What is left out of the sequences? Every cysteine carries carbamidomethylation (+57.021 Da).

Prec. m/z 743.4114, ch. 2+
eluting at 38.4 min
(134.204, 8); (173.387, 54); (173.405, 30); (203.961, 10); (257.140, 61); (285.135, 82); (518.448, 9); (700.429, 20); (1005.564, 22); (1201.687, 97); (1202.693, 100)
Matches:
- HFPVMLTTDIALK (low)
Measured neutral mass: 1484.808 Da
Peak annotations: 1202.693 (y11+ M+1), 1201.687 (y11+), 285.135 (b2+), 257.140 (a2+), 1005.564 (y9+)

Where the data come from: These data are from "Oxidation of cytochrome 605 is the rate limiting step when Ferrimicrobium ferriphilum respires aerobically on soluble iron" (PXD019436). Species: Ferrimicrobium acidiphilum DSM 19497. Recorded for this sample: run type: fraction series; strain: DSM 19497; material: cells; fraction: basic reverse phase fraction 03. Protease: trypsin. Precursors were fragmented using HCD; instrument: Orbitrap Fusion.